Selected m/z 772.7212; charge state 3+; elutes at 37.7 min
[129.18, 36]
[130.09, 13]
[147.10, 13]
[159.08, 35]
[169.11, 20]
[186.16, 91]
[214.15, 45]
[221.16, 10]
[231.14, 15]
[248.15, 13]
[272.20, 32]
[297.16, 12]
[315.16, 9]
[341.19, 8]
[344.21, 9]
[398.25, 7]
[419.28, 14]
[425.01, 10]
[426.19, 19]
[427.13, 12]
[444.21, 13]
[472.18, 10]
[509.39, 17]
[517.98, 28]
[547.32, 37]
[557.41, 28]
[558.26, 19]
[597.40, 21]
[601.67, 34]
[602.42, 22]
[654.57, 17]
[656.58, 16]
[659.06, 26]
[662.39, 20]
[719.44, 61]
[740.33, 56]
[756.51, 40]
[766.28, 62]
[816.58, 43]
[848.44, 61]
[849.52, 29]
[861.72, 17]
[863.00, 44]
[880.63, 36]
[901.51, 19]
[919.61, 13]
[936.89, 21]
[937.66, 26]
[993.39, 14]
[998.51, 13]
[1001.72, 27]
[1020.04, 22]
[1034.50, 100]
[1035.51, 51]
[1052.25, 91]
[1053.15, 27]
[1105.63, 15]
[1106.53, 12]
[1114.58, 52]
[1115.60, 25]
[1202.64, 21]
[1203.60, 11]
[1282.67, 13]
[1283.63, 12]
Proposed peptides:
1. NVTELKLSDNPAWEGDKGNTK | 99%
Modifications: none; Formula: C99H158N28O36; Intensity explained: 69%; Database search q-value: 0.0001; Source protein: Replication termination factor 2 (RTF2, Q9BY42); Location: 87-107; Measured neutral mass: 2315.142 Da; Order taken from the database: N1-V2, L7-D9, G18-N19
Ions assigned: 129.18 (y1-H2O), 147.10 (y1), 159.08 (imm(W)), 186.16 (a2), 214.15 (b2), 231.14 (y2-NH3), 248.15 (y2), 297.16 (b3-H2O), 315.16 (b3), 344.21 (y3-H2O), 419.28 (y4), 425.01 (y8 2+), 426.19 (b4-H2O), 444.21 (b4), 517.98 (y9 2+), 547.32 (y5), 557.41 (b5), 597.40 (b11-H2O 2+), 601.67 (y11 2+), 659.06 (y12 2+), 662.39 (y6), 719.44 (y7), 816.58 (y15 2+), 848.44 (y8), 849.52 (y8 M+1), 880.63 (y16 2+), 936.89 (y17 2+), 1001.72 (y18 2+), 1034.50 (y9), 1035.51 (y9 M+1), 1052.25 (y19 2+), 1105.63 (y10), 1106.53 (y10 M+1), 1114.58 (b10), 1115.60 (b10 M+1), 1202.64 (y11), 1203.60 (y11 M+1), 1282.67 (b12), 1283.63 (b12 M+1)

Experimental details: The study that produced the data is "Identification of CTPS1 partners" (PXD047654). Species sampled: Homo sapiens. Conditions of this sample: strain: HEK293T; material: cells; extract: GFP-Trap immunoprecipitate, on-bead tryptic digest. The protease here was trypsin. MS instrument: Orbitrap Fusion | fragmentation: HCD. Fragment m/z values are accurate only to about 0.5.